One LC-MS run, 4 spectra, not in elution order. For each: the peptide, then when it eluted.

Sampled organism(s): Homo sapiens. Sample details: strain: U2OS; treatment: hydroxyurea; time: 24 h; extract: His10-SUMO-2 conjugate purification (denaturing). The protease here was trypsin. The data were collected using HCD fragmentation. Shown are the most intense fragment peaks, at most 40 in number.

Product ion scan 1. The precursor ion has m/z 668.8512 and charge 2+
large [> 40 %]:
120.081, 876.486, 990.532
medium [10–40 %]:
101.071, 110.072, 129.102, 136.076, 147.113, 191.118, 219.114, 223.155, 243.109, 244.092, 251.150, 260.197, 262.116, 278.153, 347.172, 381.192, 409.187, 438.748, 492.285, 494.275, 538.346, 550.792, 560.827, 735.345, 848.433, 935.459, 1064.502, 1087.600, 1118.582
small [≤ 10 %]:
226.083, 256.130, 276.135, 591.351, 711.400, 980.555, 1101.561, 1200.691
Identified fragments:
147.113	y1
278.153	y2
492.285	y4
591.351	y5
876.486	y8
438.748	y8^2
990.532	y9
1118.582	y10
219.114	b2
347.172	b3
129.102	y1-H2O
1101.561	y10-NH3
550.792	y10-H2O^2
191.118	a2
243.109	int(QN)
276.135	int(FQ)
101.071	imm(Q)
120.081	imm(F)
Candidate peptides:
1) AFQNPSTVTLMK	0.99
Retention time: 50.4 min

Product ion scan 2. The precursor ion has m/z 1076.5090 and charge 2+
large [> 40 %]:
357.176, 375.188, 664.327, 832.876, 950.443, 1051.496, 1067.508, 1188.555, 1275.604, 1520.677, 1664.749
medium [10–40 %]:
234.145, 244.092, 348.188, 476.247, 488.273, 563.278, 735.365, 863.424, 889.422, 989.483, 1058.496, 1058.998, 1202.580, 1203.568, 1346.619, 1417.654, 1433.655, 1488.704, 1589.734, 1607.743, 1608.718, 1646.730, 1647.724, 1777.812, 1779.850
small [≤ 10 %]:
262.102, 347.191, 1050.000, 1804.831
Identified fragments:
234.145	y2
348.188	y3
476.247	y5
563.278	y6
664.327	y7
735.365	y8
863.424	y9
950.443	y10
1051.496	y11
1188.555	y12
1275.604	y13
1346.619	y14
1433.655	y15
1520.677	y16
1607.743	y17
1664.749	y18
832.876	y18^2
1777.812	y19
889.422	y19^2
989.483	y21^2
262.102	b3
375.188	b4
488.273	b5
1202.580	b13
1417.654	b15
1488.704	b16
1589.734	b17
1804.831	b20
1646.730	y18-H2O
1647.724	y18-NH3
244.092	b3-H2O
357.176	b4-H2O
347.191	a4
1067.508	parent-H2O^2
Candidate peptides:
1) SSSIIGSSSASHTSQATSGANSK	0.99
Retention time: 24.8 min

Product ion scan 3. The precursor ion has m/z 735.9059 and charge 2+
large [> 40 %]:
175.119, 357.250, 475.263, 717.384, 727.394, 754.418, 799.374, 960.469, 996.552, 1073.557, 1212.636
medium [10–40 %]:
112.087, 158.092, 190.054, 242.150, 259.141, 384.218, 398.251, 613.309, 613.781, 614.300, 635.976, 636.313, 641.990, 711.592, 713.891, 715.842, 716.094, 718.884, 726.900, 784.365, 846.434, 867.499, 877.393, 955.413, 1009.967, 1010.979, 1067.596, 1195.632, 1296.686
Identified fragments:
175.119	y1
475.263	y4
717.384	y6
846.434	y7
960.469	y8
1073.557	y9
242.150	b2
398.251	b3
754.418	b6
867.499	b7
996.552	b8
1067.596	b9
1195.632	b10
1296.686	b11
158.092	y1-NH3
259.141	y2-NH3
1212.636	y10-NH3
726.900	parent-H2O^2
727.394	parent-NH3^2
112.087	imm(R-NH3)
Candidate peptides:
1) IQRLNELEAQTR	0.99
Retention time: 36.0 min

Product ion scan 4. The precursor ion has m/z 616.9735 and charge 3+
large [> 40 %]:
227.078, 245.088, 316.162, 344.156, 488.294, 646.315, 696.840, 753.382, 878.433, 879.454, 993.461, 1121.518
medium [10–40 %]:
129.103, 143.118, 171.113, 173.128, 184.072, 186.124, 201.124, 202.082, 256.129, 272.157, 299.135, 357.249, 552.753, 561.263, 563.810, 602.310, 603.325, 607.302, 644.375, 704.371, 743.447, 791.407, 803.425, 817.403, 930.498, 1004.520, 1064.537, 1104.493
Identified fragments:
488.294	y4
603.325	y5
704.371	y6
791.407	y7
878.433	y8
993.461	y9
1121.518	y10
561.263	y10^2
646.315	y12^2
696.840	y13^2
753.382	y14^2
245.088	b2
344.156	b3
129.103	y1-H2O
201.124	y2-NH3
1104.493	y10-NH3
552.753	y10-NH3^2
227.078	b2-H2O
316.162	a3
143.118	int(GL-CO)
171.113	int(GL)
Candidate peptides:
1) [+43.0058]-SNVLTGLQDSSTDNRAK	0.99
Retention time: 49.4 min